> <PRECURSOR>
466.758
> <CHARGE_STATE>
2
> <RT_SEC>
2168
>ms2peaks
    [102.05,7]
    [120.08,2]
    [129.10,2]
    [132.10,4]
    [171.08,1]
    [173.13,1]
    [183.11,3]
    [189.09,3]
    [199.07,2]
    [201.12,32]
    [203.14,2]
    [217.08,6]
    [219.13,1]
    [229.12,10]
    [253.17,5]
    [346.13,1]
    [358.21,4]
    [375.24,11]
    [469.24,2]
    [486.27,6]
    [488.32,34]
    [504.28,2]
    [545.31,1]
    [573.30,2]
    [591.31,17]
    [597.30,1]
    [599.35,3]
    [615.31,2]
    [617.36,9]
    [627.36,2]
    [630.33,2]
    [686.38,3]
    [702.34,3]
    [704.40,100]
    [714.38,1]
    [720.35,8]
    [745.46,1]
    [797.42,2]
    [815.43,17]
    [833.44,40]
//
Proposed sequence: VESELRSI (firm)
PTMs: none
Calculated monoisotopic mass: 931.4975 Da
Share of listed intensity explained: 83%
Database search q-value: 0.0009
From protein: 14-3-3 protein theta (YWHAQ, P27348)
Protein positions: 86-93
Species: Homo sapiens
Neutral mass: 931.501 Da
Residues the ladder does not order: none
Explained peaks: 102.05 (imm E) | 132.10 (y1) | 189.09 (internal ES-CO) | 199.07 (internal ES-H2O) | 201.12 (a2) | 217.08 (internal ES) | 219.13 (y2) | 229.12 (b2) | 346.13 (internal ESE) | 358.21 (y3-NH3) | 375.24 (y3) | 486.27 (internal SELR) | 488.32 (y4) | 599.35 (y5-H2O) | 617.36 (y5) | 686.38 (y6-H2O) | 704.40 (y6) | 714.38 (b6) | 815.43 (y7-H2O) | 833.44 (y7)

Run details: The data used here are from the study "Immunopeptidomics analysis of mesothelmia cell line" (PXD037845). The material is from Homo sapiens. No enzymatic digestion preceded the measurement of these peptides. Measurements were performed with Orbitrap Fusion as the instrument.